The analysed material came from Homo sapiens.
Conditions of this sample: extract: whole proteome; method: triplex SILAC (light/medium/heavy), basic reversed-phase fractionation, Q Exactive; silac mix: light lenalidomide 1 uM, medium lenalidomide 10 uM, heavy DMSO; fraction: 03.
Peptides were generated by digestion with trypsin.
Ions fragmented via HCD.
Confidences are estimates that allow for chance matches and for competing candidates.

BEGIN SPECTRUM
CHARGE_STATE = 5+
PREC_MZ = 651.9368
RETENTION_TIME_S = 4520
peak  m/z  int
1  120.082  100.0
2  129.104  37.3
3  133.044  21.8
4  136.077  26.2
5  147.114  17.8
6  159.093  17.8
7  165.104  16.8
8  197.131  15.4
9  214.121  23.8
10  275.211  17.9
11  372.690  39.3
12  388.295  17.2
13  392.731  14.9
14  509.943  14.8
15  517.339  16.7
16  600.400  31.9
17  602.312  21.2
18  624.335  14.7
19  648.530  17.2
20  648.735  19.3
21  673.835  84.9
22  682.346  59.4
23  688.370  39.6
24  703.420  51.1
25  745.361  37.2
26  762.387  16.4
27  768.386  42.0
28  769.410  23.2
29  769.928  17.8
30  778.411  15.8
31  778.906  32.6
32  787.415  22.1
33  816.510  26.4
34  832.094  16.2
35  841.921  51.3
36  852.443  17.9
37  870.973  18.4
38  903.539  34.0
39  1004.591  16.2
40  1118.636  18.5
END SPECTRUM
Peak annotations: 120.08 imm(F), 129.10 y1-18, 133.04 imm(C(cam)), 136.08 imm(Y), 147.11 y1, 159.09 imm(W), 275.21 y2, 372.69 b6-18^2, 388.30 y3, 517.34 y4, 602.31 int PFSRN, 624.34 y10^2, 648.53 p-17^5, 648.74 p-17^5 M+1, 673.84 b11-17^2, 682.35 b11^2, 688.37 y12^2, 703.42 y5, 745.36 b6-17, 762.39 b6, 768.39 y13^2, 778.41 b13-18^2, 778.91 b13-17^2, 787.42 b13^2, 816.51 y6, 832.09 y21^3, 841.92 y14^2, 852.44 b14-17^2, 903.54 y7, 1004.59 y8, 1118.64 y9
Leading candidate: QLNKYDPFSRNPLFC(+57.02)GAENTSLWELKK
Estimated probability: 0.99
Modifications: carbamidomethylation on C15
Theoretical neutral mass: 3254.6183 Da
Precursor error: +9.0 ppm
Intensity explained: 85%
Organism: Homo sapiens